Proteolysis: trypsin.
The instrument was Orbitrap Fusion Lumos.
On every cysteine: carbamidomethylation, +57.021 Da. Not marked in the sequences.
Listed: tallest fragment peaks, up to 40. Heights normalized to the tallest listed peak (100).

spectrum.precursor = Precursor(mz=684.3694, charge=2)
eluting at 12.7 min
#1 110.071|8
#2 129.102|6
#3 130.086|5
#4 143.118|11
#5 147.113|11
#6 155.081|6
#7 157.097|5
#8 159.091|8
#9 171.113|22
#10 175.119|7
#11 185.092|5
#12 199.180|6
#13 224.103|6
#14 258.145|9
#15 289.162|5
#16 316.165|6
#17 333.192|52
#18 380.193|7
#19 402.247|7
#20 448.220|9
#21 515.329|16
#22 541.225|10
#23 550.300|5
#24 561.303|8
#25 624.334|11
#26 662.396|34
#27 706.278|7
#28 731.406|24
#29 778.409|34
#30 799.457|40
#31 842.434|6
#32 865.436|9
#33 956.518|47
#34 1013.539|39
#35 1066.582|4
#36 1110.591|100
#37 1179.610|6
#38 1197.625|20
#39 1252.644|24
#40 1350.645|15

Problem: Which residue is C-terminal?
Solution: Residue: lysine (K).

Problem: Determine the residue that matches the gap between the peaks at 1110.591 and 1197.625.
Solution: Taking the difference yields 87.034, in agreement with serine (S), residue mass 87.032.

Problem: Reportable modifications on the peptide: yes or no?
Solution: No, there is none to report.

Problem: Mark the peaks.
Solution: 147.113 (y1 +K), 333.192 (y2 +W), 448.220 (y3 +D), 561.303 (y4 +L), 731.406 (y6 +GL), 956.518 (y8 +PQ), 1013.539 (y9 +G), 1110.591 (y10 +P), 1197.625 (y11 +S), 171.113 (b2 +VA), 258.145 (b3 +S), 129.102 (y1-H2O), 130.086 (y1-NH3), 316.165 (y2-NH3), 842.434 (y7-NH3), 1179.610 (y11-H2O), 143.118 (a2), 155.081 (int PG), 157.097 (int SP-CO), 185.092 (int SP), 380.193 (int PGPQ), 550.300 (int PGPQGL), 624.334 (int PQGLLD), 159.091 (imm W)

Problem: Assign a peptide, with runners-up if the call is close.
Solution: VASPGPQGLLDWK (confident, 99%)